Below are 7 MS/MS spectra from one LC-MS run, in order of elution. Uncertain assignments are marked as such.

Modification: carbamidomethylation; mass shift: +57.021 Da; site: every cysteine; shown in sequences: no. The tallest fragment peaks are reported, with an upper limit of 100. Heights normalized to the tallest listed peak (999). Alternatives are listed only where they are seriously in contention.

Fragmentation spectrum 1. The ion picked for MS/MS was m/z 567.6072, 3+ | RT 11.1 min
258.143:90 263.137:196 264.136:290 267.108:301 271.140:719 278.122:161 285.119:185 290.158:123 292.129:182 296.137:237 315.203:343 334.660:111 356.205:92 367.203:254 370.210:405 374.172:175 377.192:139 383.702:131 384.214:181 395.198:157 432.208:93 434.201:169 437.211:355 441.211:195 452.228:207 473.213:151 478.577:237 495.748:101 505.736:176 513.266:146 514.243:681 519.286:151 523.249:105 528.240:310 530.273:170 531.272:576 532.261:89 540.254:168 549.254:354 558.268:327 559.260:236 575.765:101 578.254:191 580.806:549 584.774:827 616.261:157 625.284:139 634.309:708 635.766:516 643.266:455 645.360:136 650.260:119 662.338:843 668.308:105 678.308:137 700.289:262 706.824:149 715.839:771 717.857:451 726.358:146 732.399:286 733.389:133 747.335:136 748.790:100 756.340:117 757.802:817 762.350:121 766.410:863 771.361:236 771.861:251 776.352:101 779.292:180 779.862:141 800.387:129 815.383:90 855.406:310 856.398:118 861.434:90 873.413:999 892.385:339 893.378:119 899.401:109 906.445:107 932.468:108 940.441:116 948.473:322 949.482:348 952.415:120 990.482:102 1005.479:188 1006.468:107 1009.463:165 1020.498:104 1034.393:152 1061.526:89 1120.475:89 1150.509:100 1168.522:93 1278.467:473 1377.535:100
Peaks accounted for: 315.20 = y3 +PAK, 873.41 = y8, 437.21 = y8 2+, 505.74 = y9 2+ +H, 549.25 = y10 2+ +S, 1168.52 = y11 +A, 584.77 = y11 2+, 634.31 = y12 2+ +V, 715.84 = y13 2+ +Y, 779.86 = y14 2+ +Q, 815.38 = y15 2+ +A, 271.14 = b3 +AAQ, 434.20 = b4 +Y, 855.41 = y8-H2O, 856.40 = y8-NH3, 540.25 = y10-H2O 2+, 1150.51 = y11-H2O, 575.77 = y11-H2O 2+, 706.82 = y13-H2O 2+, 771.36 = y14-NH3 2+, 258.14 = int VAS, 278.12 = int ASH-H2O, 296.14 = int ASH, 771.86 = y14-NH3 2+ 13C
Assignment: AAQYVASHP[Oxidation]GEVCPAK - 0.60
Precursor neutral mass: 1699.800 Da

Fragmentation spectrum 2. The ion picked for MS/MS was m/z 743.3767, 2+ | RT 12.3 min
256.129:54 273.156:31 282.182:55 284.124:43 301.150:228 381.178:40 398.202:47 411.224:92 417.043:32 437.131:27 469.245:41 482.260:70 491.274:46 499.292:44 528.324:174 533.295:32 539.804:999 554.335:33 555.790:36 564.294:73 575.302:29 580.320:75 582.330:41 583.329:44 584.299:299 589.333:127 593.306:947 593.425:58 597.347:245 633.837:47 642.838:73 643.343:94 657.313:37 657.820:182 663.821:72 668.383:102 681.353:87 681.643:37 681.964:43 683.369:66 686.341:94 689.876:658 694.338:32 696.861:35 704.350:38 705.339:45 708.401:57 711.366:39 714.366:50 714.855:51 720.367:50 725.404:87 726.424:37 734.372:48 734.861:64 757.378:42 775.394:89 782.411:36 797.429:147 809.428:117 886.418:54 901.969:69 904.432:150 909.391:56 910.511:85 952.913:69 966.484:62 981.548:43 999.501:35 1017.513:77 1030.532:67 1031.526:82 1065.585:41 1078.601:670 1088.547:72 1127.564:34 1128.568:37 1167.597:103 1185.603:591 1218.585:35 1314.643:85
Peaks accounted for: 704.35 = y5, 775.39 = y6 +A, 904.43 = y7 +E, 1017.51 = y8 +L, 1088.55 = y9 +A, 1185.60 = y10 +P, 593.31 = y10 2+, 642.84 = y11 2+ +V, 301.15 = b3 +SNV, 398.20 = b4 +P, 469.25 = b5 +A, 582.33 = b6 +L, 711.37 = b7 +E, 782.41 = b8 +A, 886.42 = y7-H2O, 999.50 = y8-H2O, 1167.60 = y10-H2O, 584.30 = y10-H2O 2+, 633.84 = y11-H2O 2+, 284.12 = b3-NH3, 381.18 = b4-NH3, 694.34 = b7-NH3, 273.16 = a3, 683.37 = a7, 734.37 = p-H2O 2+, 734.86 = p-NH3 2+, 282.18 = int PAL, 411.22 = int PALE, 482.26 = int PALEA, 643.34 = y11 2+ 13C
Assignment: SNVPALEACP[Oxidation]QKR - 0.70
Precursor neutral mass: 1484.739 Da

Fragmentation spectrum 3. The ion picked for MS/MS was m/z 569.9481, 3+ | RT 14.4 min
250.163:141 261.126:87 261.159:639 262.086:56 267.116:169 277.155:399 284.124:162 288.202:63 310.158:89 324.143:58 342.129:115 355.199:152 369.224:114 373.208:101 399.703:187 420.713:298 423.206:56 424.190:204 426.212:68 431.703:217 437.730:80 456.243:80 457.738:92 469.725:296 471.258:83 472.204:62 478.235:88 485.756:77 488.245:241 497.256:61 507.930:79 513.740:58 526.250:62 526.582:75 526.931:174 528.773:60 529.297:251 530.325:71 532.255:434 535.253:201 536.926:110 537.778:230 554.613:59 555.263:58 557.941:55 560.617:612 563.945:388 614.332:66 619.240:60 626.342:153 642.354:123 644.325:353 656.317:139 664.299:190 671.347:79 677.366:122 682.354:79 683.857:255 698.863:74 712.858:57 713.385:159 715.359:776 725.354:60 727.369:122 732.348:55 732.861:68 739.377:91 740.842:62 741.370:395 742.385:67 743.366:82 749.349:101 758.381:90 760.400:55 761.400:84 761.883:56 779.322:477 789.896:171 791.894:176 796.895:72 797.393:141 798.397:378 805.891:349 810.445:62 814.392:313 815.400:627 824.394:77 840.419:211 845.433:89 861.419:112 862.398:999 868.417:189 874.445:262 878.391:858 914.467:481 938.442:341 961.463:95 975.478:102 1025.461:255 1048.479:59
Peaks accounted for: no ion series assigned
Assignment: unidentified
Precursor neutral mass: 1706.822 Da

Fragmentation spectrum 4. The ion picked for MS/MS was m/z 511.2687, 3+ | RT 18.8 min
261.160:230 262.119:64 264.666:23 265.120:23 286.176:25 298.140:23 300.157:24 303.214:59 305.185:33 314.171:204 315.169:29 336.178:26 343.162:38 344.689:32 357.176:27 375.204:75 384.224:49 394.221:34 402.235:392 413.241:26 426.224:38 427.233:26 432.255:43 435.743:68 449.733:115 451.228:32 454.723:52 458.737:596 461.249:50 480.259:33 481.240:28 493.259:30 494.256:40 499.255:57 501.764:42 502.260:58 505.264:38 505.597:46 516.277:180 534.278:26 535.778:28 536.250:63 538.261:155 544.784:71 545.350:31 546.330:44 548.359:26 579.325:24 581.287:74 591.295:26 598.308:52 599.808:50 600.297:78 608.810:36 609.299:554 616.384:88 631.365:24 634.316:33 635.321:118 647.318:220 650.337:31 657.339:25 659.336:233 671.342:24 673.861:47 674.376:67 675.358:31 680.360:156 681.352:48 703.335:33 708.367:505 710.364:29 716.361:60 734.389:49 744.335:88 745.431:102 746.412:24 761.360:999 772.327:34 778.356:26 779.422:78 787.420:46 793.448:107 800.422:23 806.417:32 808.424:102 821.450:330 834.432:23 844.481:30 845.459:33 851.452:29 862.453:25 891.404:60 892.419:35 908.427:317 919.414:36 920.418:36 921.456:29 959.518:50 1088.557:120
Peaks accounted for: 303.21 = y2 +KR, 432.26 = y3 +E, 545.35 = y4 +L, 616.38 = y5 +A, 844.48 = y7 +ID, 959.52 = y8 +D, 480.26 = y8 2+, 1088.56 = y9 +E, 544.78 = y9 2+, 608.81 = y10 2+ +Q, 659.34 = y11 2+ +T, 535.78 = y9-H2O 2+, 599.81 = y10-H2O 2+, 600.30 = y10-NH3 2+, 650.34 = y11-H2O 2+, 505.26 = p-H2O 3+, 505.60 = p-NH3 3+
Assignment: TLTQEDIDALEKR - 0.90
Bond coverage: 9 of 12 | Precursor neutral mass: 1530.784 Da | Residues whose order the peaks leave open: T1-L2, I7-D8, K12-R13

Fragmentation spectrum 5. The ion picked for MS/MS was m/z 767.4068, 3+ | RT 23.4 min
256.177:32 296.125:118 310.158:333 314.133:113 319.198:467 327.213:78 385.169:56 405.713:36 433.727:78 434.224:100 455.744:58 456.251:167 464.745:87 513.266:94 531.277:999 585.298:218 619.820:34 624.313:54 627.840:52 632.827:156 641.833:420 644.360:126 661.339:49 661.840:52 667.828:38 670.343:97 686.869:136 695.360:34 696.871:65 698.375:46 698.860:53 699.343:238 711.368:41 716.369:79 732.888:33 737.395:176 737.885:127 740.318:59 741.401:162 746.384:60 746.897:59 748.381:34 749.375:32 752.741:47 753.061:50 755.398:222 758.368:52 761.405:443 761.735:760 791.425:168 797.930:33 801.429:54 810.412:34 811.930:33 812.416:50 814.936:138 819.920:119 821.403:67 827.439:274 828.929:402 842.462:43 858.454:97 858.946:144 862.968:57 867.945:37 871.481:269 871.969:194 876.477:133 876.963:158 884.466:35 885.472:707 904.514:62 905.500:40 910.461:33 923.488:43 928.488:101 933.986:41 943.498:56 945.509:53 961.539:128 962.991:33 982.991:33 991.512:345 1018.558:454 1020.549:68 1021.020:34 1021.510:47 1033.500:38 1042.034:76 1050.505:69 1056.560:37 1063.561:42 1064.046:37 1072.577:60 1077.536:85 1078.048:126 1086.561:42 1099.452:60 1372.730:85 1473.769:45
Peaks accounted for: no ion series assigned
Assignment: no reliable match
Precursor neutral mass: 2299.199 Da

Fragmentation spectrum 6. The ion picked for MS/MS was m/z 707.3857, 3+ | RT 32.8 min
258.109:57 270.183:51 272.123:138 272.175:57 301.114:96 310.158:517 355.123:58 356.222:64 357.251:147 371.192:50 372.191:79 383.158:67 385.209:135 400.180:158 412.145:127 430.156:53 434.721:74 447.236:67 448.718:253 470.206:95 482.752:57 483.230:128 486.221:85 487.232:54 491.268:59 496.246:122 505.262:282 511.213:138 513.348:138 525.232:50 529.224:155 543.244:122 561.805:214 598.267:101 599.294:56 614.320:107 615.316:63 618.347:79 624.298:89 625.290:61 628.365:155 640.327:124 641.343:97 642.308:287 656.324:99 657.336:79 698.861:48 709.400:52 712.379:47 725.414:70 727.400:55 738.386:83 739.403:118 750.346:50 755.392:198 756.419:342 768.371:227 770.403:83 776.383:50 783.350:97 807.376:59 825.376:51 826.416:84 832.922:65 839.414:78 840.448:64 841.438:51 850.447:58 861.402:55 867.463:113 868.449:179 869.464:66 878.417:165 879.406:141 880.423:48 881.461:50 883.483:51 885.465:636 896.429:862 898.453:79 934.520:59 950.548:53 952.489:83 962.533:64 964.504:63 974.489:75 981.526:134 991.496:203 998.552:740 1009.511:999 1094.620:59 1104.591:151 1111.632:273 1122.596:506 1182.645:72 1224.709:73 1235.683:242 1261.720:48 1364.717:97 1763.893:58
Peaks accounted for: no ion series assigned
Assignment: no peptide assigned
Precursor neutral mass: 2119.135 Da

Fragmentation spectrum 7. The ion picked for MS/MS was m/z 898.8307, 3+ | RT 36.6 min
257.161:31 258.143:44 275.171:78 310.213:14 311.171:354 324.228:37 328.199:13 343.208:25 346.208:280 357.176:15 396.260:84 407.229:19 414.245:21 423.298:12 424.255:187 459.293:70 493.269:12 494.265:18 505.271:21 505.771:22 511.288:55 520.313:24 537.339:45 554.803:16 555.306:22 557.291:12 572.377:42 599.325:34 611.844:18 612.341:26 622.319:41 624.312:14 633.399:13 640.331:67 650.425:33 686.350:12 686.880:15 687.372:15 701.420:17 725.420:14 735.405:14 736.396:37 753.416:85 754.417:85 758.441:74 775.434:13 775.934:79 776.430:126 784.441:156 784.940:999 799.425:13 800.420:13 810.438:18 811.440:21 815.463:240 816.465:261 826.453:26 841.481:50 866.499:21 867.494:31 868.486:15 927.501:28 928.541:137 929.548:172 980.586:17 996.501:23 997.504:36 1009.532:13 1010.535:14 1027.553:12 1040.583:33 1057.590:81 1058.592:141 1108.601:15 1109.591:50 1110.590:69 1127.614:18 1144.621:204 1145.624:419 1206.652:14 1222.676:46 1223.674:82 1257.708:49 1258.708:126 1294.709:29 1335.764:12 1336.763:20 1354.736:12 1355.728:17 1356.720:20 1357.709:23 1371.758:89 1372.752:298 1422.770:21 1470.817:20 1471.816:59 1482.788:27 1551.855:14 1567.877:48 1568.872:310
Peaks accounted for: 459.29 = y4, 826.45 = b17 2+, 557.29 = y5-NH3, 1482.79 = y14-NH3, 424.26 = b5-H2O, 1109.59 = b23-H2O 2+
Assignment: LGAISAPQSLSGLRGQDLTLAADQALK - 0.35
Precursor neutral mass: 2693.470 Da

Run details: Protease for the digest: trypsin. These are HCD spectra acquired on Orbitrap Exploris 480.